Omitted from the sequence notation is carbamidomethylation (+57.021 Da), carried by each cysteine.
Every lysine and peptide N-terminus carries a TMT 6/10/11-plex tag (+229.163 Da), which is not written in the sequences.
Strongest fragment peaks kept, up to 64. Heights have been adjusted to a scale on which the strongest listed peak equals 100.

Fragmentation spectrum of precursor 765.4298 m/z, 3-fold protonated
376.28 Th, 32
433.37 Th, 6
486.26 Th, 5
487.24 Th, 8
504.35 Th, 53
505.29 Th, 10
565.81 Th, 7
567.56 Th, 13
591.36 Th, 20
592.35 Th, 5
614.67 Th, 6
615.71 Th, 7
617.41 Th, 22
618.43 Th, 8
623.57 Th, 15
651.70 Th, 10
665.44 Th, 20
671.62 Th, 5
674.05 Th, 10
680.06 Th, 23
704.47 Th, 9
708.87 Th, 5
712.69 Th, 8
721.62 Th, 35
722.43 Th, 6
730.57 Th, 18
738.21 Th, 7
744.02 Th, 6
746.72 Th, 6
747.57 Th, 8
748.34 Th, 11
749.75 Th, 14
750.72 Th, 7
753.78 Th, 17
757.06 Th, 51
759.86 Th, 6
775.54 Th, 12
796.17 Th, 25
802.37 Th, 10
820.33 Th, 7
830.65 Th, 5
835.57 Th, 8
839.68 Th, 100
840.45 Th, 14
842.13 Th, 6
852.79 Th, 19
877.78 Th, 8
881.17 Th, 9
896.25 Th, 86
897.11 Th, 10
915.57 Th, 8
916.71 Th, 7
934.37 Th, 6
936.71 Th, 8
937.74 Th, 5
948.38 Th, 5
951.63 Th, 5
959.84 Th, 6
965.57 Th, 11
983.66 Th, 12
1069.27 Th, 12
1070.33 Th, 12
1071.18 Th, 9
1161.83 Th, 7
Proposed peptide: SQQTQLNTDLTAFLQK - 99%
Monoisotopic mass: 2293.2684 Da | Mass error: -0.3 ppm | Intensity explained: 55% | Cleavages seen: 9 of 15 | Source protein: RWD domain-containing protein 2B (RWDD2B, P57060) | Species: Homo sapiens | Measured neutral mass: 2293.268 Da
Identified fragments: 376.28 [y1] | 486.26 [y2-H2O] | 487.24 [y2-NH3] | 504.35 [y2] | 505.29 [y2 isotope] | 565.81 [b8++] | 617.41 [y3] | 618.43 [y3 isotope] | 623.57 [b9++] | 680.06 [b10++] | 721.62 [b11-H2O++] | 730.57 [b11++] | 757.06 [b12-H2O++] | 802.37 [b5] | 835.57 [y5] | 839.68 [b13++] | 896.25 [b14++] | 915.57 [b6] | 936.71 [y6] | 937.74 [y6 isotope]

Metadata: Species sampled: Homo sapiens. Sample details: fraction: 18. Proteins were subjected to digestion with trypsin. Spectra from Orbitrap Fusion Lumos, fragmentation method CID. Expect fragment mass errors of up to 0.5 m/z.